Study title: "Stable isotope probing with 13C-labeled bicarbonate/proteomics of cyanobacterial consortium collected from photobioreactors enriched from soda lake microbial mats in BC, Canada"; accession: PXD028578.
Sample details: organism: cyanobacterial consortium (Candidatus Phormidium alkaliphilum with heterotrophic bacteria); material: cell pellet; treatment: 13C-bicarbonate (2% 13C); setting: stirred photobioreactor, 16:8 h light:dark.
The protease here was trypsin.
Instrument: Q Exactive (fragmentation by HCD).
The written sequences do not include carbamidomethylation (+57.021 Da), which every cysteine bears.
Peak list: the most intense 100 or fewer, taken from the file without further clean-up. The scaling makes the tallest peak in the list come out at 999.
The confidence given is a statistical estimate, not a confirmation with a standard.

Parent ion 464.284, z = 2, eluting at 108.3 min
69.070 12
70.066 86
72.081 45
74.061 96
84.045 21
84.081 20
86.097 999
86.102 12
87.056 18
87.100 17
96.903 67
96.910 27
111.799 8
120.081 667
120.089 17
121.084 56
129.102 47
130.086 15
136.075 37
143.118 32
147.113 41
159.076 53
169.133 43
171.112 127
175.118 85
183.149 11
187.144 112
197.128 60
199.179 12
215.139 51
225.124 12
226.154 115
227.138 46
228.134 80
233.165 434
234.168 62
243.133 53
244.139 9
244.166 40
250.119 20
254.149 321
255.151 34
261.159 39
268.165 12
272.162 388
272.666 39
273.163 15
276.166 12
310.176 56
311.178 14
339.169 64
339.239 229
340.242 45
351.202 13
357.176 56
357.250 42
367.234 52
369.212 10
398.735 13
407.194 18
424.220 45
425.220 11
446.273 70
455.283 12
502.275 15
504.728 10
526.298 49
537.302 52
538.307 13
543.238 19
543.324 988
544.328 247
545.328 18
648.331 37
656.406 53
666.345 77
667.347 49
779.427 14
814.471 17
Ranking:
1) LGTLPGLTR 99%
Elemental formula: C41H74N12O12 | Monoisotopic mass: 926.5549 Da | Bond coverage: 7 of 8 | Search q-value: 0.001
Labelled peaks:
- y1, 175.12
- y2, 276.17
- y4, 446.27
- y5, 543.32
- y6, 656.41
- y8, 814.47
- b2, 171.11
- b3, 272.16
- y5-NH3, 526.30
- y8-H2O(2+), 398.74
- b3-H2O, 254.15
- b4-H2O, 367.23
- a2, 143.12
- a3, 244.17
- p-H2O(2+), 455.28
- internal GT, 159.08
- internal TL-CO, 187.14
- internal TL-H2O, 197.13
- internal TL, 215.14
- internal LPG, 268.17
- internal GTLP, 369.21
- P immonium, 70.07
- T immonium, 74.06
- L/I immonium, 86.10
- L/I immonium iso1, 87.10
- b3-H2O iso1, 255.15
- b3 iso1, 273.16
- y5 iso1, 544.33
- y5 iso2, 545.33
Likely interfering peptide: FIELNYK, 2+, precursor 463.75. Ions: y1 147.11, b2 261.16, y2 310.18, y3 424.22, y4 537.30, y5 666.35, y6 779.43